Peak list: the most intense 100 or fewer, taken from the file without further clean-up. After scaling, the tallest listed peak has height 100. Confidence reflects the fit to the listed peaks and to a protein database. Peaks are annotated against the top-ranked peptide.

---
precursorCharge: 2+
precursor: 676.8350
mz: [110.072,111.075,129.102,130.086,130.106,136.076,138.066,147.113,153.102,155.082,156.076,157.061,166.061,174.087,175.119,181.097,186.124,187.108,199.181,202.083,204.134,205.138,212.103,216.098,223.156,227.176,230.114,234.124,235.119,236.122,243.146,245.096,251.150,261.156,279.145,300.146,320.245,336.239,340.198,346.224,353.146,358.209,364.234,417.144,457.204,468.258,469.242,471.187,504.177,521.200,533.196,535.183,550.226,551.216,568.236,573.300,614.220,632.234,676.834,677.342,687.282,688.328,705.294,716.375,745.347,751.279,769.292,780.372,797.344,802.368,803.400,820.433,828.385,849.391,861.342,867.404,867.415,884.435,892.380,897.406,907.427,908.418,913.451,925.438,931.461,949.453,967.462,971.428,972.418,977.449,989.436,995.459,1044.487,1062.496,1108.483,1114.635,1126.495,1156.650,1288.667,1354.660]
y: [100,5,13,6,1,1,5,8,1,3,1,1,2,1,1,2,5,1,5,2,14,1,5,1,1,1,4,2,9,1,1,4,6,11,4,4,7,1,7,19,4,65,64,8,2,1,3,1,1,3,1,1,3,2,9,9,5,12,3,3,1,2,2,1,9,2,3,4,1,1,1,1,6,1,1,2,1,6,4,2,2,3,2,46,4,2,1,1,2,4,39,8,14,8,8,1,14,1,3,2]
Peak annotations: y1 +K (147.113), y2 +G (204.134), y3 +G (261.156), y4 +P (358.209), y6 +SQ (573.300), y7 +D (688.328), y8 +G (745.347), y9 +M[Oxidation] (892.380), y10 +P (989.436), y11 +H (1126.495), b2 +LL (227.176), b3 +H (364.234), b7 (780.372), b8 +S (867.404), b9 +Q (995.459), y1-H2O (129.102), y1-NH3 (130.086), y2-H2O (186.124), y2-NH3 (187.108), y3-H2O (243.146), y4-H2O (340.198), y5-NH3 (469.242), y9-CH4SO (828.385), y10-CH4SO (925.438), y10-H2O (971.428), y10-NH3 (972.418), y11-CH4SO (1062.496), y11-H2O (1108.483), b3-H2O (346.224), b7-CH4SO (716.375), b8-CH4SO (803.400), b8-H2O (849.391), b9-CH4SO (931.461), b9-H2O (977.449), a2 (199.181), a3 (336.239), a9 (967.462), precursor 2+ (676.834), int PG (155.082), int PGG (212.103), int SQ (216.098), int LH-CO (223.156), int HP (235.119), int PM[Oxidation] (245.096), int LH (251.150), int PM[Oxidation]GD (417.144), int PM[Oxidation]GDS (504.177), int PM[Oxidation]GDSQ (632.234), immonium H (110.072), immonium H isotope (111.075), y1-H2O isotope (130.106), y2 isotope (205.138), int HP isotope (236.122), precursor 2+ isotope (677.342)
Best match: LLHPM[Oxidation]GDSQPGGK (almost certain)
Error: +0.0 ppm | Explained intensity: 82% | Cleavages seen: 11 of 12 | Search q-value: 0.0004 | Order not fixed by the main ion series: none

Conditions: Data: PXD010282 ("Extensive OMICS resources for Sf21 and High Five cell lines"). The study's record names Spodoptera frugiperda and Trichoplusia ni. Sample conditions: strain: Sf21; material: cells; extract: tryptic peptides, high pH reversed-phase prefractionated; method: MaxQuant Andromeda peak list, HCD FTMS. Protein digestion was performed with trypsin. These are deconvoluted peaks, so an ion of higher charge, the precursor included, can appear at its 1+ m/z.